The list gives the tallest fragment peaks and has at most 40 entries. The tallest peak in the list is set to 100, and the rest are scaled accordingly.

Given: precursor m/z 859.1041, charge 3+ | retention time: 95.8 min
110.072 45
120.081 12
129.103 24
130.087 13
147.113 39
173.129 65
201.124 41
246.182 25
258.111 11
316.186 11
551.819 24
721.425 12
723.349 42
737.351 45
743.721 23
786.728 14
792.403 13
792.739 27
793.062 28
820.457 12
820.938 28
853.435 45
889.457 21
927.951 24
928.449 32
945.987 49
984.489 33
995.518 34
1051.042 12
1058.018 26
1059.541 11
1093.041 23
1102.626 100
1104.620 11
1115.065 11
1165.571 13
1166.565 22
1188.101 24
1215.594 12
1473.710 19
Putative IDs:
#1 SLEQQVNHSQQGHPNAVLFSQVK | 90%
Elemental formula: C111H175N35O36
Calculated mass: 2574.2939 Da
Intensity explained: 75%
Bonds covered: 10 of 22
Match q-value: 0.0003
Protein: PAX-interacting protein 1 (PAXIP1, A0A8V1A214)
Position in protein: 374-396
Protein's organism: Gallus gallus
Residues whose order the peaks leave open: S1-L2, E3-Q4, N7-H13, P14-V17, S20-Q21
Fragment annotation:
m/z 147.113: y1 +K
m/z 246.182: y2 +V
m/z 721.425: y6
m/z 1102.626: y10
m/z 551.819: y10^2+
m/z 945.987: y17^2+
m/z 995.518: y18^2+ +V
m/z 1059.541: y19^2+ +Q
m/z 1188.101: y21^2+ +EQ
m/z 792.403: y21^3+
m/z 201.124: b2 +SL
m/z 737.351: b13^2+
m/z 927.951: b17^2+
m/z 984.489: b18^2+ +L
m/z 1058.018: b19^2+ +F
m/z 1165.571: b21^2+ +SQ
m/z 129.103: y1-H2O
m/z 130.087: y1-NH3
m/z 1051.042: y19-NH3^2+
m/z 1115.065: y20-NH3^2+
m/z 173.129: a2
m/z 853.435: parent-NH3^3+
m/z 258.111: internal-EQ
m/z 110.072: immonium H
m/z 120.081: immonium F
m/z 792.739: y21^3+ isotope
m/z 928.449: b17^2+ isotope

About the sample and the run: The sample: organism: Gallus gallus; fraction: high-pH fraction 7. Enzyme used for proteolysis: trypsin. Instrument = Q Exactive; fragmentation = HCD.